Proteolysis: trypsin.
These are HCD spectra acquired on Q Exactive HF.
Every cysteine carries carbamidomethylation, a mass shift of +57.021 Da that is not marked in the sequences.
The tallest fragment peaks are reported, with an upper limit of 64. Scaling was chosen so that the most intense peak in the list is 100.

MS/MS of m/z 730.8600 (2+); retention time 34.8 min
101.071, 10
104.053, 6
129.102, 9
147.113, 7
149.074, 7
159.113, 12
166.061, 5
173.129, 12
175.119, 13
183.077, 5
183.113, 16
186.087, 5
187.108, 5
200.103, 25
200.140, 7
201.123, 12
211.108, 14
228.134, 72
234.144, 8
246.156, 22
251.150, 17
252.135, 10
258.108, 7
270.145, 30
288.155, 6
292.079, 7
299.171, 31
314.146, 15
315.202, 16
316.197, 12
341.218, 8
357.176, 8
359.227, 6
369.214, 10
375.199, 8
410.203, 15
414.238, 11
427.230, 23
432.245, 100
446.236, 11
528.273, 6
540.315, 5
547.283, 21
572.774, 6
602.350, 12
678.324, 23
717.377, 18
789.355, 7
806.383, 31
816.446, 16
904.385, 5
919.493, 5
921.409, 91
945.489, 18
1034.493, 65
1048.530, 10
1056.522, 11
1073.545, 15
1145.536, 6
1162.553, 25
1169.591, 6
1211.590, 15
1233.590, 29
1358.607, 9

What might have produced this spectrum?
LNAQIDQMTAEAR
How sure: 99%

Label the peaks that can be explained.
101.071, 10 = immonium Q
104.053, 6 = immonium M
129.102, 9 = none
147.113, 7 = none
149.074, 7 = none
159.113, 12 = none
166.061, 5 = none
173.129, 12 = none
175.119, 13 = y(1)
183.077, 5 = none
183.113, 16 = none
186.087, 5 = int(NA)
187.108, 5 = none
200.103, 25 = int(AQ)
200.140, 7 = a(2)
201.123, 12 = none
211.108, 14 = b(2)-17
228.134, 72 = b(2)
234.144, 8 = none
246.156, 22 = y(2)
251.150, 17 = none
252.135, 10 = none
258.108, 7 = none
270.145, 30 = none
288.155, 6 = none
292.079, 7 = none
299.171, 31 = b(3)
314.146, 15 = int(NAQ)
315.202, 16 = none
316.197, 12 = none
341.218, 8 = none
357.176, 8 = int(QID)
359.227, 6 = none
369.214, 10 = none
375.199, 8 = y(3)
410.203, 15 = b(4)-17
414.238, 11 = none
427.230, 23 = b(4)
432.245, 100 = none
446.236, 11 = y(4)
528.273, 6 = none
540.315, 5 = b(5)
547.283, 21 = y(5)
572.774, 6 = y(10)-18^2
602.350, 12 = none
678.324, 23 = y(6)
717.377, 18 = none
789.355, 7 = y(7)-17
806.383, 31 = y(7)
816.446, 16 = none
904.385, 5 = y(8)-17
919.493, 5 = none
921.409, 91 = y(8)
945.489, 18 = none
1034.493, 65 = y(9)
1048.530, 10 = none
1056.522, 11 = none
1073.545, 15 = none
1145.536, 6 = y(10)-17
1162.553, 25 = y(10)
1169.591, 6 = none
1211.590, 15 = none
1233.590, 29 = y(11)
1358.607, 9 = none
Apparently also in the isolation window: LSSVQEVDGIPTSK [z=2] - 147.11 -> y(1) | 201.12 -> b(2) | 234.14 -> y(2) | 288.16 -> b(3) | 432.25 -> y(4) | 602.35 -> y(6) | 717.38 -> y(7) | 816.45 -> y(8) | 945.49 -> y(9) | 1073.55 -> y(10)